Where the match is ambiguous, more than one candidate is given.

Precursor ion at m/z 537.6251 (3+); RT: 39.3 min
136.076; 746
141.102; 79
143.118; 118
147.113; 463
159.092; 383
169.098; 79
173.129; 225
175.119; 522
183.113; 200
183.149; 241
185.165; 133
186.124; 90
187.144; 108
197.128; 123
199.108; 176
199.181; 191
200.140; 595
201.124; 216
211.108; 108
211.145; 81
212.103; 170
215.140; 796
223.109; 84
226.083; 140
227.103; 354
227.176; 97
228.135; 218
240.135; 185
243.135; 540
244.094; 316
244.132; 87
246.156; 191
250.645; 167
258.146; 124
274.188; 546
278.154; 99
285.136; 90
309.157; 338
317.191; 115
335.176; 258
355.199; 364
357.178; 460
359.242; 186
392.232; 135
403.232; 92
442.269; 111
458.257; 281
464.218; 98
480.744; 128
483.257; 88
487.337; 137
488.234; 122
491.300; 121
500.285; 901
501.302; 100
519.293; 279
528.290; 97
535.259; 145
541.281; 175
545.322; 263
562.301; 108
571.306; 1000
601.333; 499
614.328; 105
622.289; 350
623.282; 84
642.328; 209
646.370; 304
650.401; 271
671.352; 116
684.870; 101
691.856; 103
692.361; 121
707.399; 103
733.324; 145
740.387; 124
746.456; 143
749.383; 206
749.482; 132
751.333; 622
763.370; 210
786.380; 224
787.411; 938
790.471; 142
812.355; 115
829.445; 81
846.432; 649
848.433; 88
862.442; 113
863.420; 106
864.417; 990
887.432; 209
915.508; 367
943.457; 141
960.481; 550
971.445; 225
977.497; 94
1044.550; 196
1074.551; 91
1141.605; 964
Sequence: LENIPEKWTPEVR
Conf.: 99%
Alternative assignments: none found
Mods: none; Error: +4.4 ppm; Bonds covered: 11 of 12; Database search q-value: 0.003; Peptide ends: one end was not made by the enzyme
Explained peaks: 571.306: y9²⁺; 1141.605: y9; 787.411: y6; 500.285: y4; 215.140: a2; 274.188: y2; 243.135: b2; 175.119: y1; 601.333: y5; 357.178: b3; 159.092: imm(W); 915.508: y7; 355.199: PEK internal; 458.257: y7²⁺; 642.328: PEKWT internal; 1044.550: y8; 541.281: PEKW internal; 250.645: y4²⁺; 740.387: y12-H2O²⁺; 562.301: y9-H2O²⁺; 684.870: y11²⁺; 403.232: y3; 483.257: y4-NH3

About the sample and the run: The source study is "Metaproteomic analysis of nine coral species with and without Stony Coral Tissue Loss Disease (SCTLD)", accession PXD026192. Experimental condition: organism: Pseudodiploria clivosa; material: coral nubbin (tissue with skeleton). Enzyme: trypsin. The instrument used was Orbitrap Fusion Lumos.